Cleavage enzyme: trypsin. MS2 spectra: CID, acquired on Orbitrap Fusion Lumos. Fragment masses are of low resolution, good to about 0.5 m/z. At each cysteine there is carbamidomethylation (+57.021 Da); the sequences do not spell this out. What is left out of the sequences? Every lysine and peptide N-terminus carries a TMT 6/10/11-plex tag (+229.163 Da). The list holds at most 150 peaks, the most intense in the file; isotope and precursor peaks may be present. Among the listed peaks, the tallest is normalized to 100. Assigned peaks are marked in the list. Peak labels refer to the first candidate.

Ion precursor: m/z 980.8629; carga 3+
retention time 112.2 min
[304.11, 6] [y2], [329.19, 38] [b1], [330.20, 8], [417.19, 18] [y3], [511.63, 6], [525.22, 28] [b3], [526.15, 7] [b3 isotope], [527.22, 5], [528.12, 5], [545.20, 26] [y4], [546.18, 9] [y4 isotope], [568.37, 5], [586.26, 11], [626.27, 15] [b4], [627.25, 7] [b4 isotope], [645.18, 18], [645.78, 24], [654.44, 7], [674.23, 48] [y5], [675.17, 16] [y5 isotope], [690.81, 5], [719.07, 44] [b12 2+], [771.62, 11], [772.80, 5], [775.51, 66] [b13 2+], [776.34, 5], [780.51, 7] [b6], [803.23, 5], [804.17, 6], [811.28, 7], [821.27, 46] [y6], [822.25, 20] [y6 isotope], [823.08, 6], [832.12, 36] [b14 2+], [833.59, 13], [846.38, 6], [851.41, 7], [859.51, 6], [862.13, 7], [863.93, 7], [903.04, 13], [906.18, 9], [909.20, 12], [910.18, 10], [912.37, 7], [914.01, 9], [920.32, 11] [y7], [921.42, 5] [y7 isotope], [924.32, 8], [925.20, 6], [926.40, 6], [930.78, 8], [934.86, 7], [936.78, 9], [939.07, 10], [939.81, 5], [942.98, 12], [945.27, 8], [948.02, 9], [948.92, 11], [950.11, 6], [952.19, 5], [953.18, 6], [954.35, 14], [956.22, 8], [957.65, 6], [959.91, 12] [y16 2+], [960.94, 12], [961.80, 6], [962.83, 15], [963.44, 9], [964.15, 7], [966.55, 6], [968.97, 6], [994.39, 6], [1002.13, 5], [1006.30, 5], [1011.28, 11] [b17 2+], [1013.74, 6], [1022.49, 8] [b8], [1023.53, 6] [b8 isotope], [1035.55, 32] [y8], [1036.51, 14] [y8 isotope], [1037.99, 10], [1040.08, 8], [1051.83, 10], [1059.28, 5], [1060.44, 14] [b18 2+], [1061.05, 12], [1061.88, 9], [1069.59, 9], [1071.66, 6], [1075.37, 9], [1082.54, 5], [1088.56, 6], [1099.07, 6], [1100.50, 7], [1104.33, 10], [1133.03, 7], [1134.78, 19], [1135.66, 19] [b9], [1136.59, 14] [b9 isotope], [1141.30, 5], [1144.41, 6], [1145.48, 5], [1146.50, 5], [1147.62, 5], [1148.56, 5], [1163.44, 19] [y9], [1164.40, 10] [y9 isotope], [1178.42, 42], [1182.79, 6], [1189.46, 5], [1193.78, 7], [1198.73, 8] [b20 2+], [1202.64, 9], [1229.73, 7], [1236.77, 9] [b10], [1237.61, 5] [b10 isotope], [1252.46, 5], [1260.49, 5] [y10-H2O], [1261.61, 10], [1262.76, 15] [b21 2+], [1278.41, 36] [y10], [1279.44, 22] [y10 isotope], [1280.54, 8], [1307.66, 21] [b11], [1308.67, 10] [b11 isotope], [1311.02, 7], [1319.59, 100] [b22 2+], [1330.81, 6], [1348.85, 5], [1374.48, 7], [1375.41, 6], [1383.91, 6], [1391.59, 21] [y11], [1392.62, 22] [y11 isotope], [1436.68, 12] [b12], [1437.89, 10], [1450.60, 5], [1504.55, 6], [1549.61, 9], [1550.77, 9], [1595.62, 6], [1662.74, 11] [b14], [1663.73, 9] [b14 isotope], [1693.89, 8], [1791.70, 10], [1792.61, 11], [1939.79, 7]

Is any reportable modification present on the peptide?
No modifications to list.

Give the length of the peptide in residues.
The peptide is 24 residues long.

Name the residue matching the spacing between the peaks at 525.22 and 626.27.
Observed 101.05, residue mass 101.05, matched to threonine (T).

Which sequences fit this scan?
VPVTPGELLTAEIIDQDVFEQLER - 99%

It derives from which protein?
Epiplakin (A0A8D0NKH7), residues 573 to 596; number of other genes with the same peptide: 4.

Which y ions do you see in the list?
y2, y3, y4, y5, y6, y7, y8, y9, y10, y11 and y16.

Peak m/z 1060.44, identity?
At m/z 1060.44: b18 2+, corresponding to the first 18 residues (VPVTPGELLTAEIIDQDV), charge 2+.

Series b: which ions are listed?
b1, b3, b4, b6, b8, b9, b10, b11, b12, b13, b14, b17, b18, b20, b21 and b22.